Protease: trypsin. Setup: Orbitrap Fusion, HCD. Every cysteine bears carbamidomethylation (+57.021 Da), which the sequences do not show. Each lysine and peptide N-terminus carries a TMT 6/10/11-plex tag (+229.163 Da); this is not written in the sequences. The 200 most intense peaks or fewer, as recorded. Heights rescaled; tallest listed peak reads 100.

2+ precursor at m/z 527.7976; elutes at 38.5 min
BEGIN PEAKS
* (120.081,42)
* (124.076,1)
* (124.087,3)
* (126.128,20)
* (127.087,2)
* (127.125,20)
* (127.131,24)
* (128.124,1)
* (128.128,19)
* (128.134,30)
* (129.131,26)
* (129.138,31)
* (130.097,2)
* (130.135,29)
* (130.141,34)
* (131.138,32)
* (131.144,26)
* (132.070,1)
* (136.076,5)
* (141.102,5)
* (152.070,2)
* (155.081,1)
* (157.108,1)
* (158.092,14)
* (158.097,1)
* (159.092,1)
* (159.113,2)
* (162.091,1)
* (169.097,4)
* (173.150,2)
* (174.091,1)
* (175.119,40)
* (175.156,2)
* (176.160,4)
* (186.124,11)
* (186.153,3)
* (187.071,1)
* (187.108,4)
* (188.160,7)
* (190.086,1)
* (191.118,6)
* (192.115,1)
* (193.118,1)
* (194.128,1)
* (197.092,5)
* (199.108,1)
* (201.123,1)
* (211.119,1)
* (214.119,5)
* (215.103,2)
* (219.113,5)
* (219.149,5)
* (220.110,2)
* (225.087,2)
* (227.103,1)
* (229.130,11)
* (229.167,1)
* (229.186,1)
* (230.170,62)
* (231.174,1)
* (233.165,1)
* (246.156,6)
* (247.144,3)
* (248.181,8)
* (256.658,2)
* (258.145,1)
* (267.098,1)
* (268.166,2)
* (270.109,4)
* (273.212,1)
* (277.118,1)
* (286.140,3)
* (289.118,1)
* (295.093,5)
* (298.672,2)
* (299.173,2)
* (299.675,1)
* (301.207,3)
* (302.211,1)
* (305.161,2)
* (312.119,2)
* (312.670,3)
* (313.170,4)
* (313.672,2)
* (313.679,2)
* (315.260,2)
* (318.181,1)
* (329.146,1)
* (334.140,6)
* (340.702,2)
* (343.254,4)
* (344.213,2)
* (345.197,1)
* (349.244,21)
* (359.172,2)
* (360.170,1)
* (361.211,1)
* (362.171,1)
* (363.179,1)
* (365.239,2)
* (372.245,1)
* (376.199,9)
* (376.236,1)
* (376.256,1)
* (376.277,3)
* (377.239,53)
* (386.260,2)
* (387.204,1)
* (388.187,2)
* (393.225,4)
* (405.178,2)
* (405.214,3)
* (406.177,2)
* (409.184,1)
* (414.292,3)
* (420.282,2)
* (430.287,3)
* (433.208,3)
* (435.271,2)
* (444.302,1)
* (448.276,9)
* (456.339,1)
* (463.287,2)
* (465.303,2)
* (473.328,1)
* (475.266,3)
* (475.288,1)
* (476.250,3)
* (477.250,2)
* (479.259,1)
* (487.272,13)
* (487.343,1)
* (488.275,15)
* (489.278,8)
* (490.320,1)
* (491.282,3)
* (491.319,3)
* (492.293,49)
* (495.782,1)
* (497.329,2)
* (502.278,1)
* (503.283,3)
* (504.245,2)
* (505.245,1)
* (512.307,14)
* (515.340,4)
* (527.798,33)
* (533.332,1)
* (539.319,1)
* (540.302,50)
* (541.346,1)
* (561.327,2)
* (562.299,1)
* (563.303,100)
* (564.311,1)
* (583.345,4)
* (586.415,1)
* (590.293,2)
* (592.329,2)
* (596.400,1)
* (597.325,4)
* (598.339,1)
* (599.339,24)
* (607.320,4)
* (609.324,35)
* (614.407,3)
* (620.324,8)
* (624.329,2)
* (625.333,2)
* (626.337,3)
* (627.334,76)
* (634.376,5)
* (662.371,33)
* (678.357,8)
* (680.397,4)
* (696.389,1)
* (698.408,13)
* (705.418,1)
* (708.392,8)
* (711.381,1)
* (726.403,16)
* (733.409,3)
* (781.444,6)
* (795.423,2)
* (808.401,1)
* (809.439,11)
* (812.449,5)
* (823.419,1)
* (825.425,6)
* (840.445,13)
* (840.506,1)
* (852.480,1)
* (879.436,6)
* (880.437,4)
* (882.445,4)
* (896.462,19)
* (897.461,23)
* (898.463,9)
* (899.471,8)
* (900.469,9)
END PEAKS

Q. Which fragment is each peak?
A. y1 +R = 175.12; y2 +A = 246.16; y3 +F = 393.23; y4 +V = 492.29; y5 +D = 607.32; y6 +A = 678.36; b1 +F = 377.24; b2 +A = 448.28; b3 +D = 563.30; b4 +V = 662.37; b5 +F = 809.44; y1-H2O = 157.11; y1-NH3 = 158.09; y2-NH3 = 229.13; y3-NH3 = 376.20; y4-NH3 = 475.27; y5-NH3 = 590.29; a1 = 349.24; a2 = 420.28; a4 = 634.38; a5 = 781.44; p²⁺ = 527.80; int ADV = 286.14; int VFA = 318.18; int DVF = 362.17; int ADVF = 433.21; imm F = 120.08; whole tag = 230.17; reporter = 126.13; reporter = 127.13; reporter = 127.13; reporter = 128.12; reporter = 128.13; reporter = 128.13; reporter = 129.13; reporter = 129.14; reporter = 130.14; reporter = 130.14; reporter = 131.14; reporter = 131.14; whole tag 13C = 231.17; b3 13C = 564.31

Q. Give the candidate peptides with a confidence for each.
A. FADVFAR (99%)